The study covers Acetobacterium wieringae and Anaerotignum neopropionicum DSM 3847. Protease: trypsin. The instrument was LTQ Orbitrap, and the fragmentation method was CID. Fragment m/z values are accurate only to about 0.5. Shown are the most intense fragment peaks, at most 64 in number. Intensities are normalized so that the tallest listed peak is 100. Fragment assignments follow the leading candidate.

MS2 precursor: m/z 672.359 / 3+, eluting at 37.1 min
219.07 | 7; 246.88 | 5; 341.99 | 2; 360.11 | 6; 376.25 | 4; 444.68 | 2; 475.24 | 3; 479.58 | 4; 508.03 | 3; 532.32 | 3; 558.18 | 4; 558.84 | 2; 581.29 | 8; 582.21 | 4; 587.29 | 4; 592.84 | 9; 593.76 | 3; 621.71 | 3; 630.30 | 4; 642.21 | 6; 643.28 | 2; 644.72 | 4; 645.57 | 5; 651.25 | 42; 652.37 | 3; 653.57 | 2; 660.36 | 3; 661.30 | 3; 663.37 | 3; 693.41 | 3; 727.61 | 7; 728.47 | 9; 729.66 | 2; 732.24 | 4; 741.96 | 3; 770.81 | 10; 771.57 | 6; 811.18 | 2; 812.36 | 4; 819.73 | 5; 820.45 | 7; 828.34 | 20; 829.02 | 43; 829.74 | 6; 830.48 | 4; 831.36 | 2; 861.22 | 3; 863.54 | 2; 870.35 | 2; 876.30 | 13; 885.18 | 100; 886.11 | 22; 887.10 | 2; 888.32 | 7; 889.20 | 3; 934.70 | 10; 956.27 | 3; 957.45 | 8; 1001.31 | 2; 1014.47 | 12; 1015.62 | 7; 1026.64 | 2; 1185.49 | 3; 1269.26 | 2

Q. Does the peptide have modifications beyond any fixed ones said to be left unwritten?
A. Yes, it bears oxidation on M1.

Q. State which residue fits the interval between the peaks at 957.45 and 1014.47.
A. Subtraction gives 57.02, which matches the residue mass of glycine (G) (57.02).

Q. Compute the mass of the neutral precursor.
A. 2014.055 Da, i.e. (m/z − 1.00728) × 3.

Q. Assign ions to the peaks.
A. 885.18 [y18++], 828.34 [y17++], 1014.47 [y10], 770.81 [y16++], 934.70 [y19++], 592.84 [y12++], 728.47 [y6], 581.29 [y5], 957.45 [y9], 888.32 [b9], 219.07 [a2], 1015.62 [y10 isotope], 727.61 [y15++], 360.11 [b3], 642.21 [y13++], 732.24 [b7], 812.36 [y7-NH3], 582.21 [y5 isotope], 889.20 [b9 isotope], 475.24 [b4], 729.66 [y6 isotope], 870.35 [b9-H2O]

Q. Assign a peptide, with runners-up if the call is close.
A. M[Oxidation]VLDSGIVGLGGATFPTHVK [0.99]

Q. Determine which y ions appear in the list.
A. y5, y6, y9, y10, y12, y13, y15, y16, y17, y18 and y19.

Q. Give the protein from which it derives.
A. Ion-translocating oxidoreductase complex subunit C (rnfC_2, A0A1F2PI88, Acetobacterium wieringae), residues 130 to 149.